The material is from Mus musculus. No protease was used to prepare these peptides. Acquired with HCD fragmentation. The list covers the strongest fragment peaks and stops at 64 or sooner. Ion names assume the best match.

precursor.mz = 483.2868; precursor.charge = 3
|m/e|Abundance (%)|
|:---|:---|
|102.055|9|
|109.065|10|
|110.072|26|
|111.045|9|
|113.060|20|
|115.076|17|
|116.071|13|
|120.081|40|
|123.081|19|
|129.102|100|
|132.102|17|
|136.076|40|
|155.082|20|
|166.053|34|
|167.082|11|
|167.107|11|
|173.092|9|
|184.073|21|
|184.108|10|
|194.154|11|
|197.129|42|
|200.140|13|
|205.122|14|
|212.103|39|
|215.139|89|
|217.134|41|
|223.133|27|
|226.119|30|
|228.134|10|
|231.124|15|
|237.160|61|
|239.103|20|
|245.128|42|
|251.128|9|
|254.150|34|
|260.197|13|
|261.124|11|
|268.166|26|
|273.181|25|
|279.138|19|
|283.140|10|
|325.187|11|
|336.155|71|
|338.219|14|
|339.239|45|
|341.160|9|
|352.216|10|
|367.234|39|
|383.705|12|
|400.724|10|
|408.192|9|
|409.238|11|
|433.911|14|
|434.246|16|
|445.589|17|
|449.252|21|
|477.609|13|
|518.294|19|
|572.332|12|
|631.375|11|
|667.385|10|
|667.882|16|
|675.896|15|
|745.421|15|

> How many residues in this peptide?
It has 13 residues.

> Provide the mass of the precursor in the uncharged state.
1446.839 Da, found by subtracting 1.00728 from the m/z and multiplying the difference by 3.

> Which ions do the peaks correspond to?
132.102 y1, 260.197 y2, 518.294 y5, 631.375 y6, 745.421 y7, 675.896 y12^2, 212.103 b2, 325.187 b3, 352.216 b6^2, 409.238 b7^2, 667.385 y12-NH3^2, 572.332 b5-H2O, 400.724 b7-NH3^2, 184.108 a2, 477.609 p-NH3^3, 110.072 imm. H, 667.882 y12-NH3^2+i

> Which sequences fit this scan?
1) PNLKHLNLSGNKI: 0.99